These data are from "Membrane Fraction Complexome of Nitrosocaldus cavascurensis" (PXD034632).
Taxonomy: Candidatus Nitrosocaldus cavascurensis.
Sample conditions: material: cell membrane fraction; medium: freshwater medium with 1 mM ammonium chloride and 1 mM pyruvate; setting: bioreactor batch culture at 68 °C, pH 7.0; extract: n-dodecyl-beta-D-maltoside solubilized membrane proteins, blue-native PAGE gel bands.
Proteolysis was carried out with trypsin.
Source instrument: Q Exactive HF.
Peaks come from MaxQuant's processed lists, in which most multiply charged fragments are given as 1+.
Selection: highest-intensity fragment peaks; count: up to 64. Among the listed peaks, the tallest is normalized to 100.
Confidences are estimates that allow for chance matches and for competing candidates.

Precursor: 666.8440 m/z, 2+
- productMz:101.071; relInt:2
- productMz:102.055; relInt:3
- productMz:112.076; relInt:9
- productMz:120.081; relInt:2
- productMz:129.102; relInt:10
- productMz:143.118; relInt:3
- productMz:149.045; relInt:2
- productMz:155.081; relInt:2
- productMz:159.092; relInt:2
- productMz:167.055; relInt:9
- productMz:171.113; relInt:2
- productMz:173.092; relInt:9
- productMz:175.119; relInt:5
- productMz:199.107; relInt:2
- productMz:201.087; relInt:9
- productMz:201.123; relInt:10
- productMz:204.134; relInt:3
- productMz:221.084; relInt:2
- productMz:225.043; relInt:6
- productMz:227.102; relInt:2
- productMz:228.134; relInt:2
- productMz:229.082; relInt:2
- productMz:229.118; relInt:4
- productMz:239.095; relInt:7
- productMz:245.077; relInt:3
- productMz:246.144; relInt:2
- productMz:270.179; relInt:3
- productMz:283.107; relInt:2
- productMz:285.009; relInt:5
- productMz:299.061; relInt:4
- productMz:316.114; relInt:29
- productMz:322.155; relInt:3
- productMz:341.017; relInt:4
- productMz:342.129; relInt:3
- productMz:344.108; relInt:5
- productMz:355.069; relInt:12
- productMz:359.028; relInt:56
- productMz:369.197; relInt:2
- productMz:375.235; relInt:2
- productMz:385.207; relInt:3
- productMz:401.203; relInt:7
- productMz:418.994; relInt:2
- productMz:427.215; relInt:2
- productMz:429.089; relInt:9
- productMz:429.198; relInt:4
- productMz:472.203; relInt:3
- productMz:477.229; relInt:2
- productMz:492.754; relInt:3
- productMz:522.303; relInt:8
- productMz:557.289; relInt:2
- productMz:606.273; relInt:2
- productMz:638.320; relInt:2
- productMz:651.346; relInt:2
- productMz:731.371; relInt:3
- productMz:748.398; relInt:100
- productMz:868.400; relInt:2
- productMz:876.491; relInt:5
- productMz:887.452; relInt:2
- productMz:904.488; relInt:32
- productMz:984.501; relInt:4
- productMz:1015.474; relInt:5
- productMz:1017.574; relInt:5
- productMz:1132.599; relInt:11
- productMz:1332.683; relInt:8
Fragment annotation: y1 175.119, y3 375.235, y4 522.303, y5 651.346, y6 748.398, y7 904.488, y8 1017.574, y9 1132.599, b2 201.087, b3 316.114, b4 429.198, y6-NH3 731.371, a2 173.092, a4 401.203, prec 1332.683, internal PE-CO 199.107, internal SI 201.123, internal PE 227.102, internal DI 229.118, internal ED 245.077, internal IK(fo) 270.179, internal DIK(fo) 385.207, Imm-E 102.055, Imm-F 120.081
Plausible peptides:
- AEDIK(fo)PEFSIR (very likely)
Share of listed intensity explained: 57%
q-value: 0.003
Source protein: YNCE-like beta-propeller domain-containing protein (NCAV_0415, A0A2K5APS5)
Location: 442-452
Taxon: Candidatus Nitrosocaldus
Precursor neutral mass: 1331.673 Da
Stretches of unproven order: A1-E2, S9-I10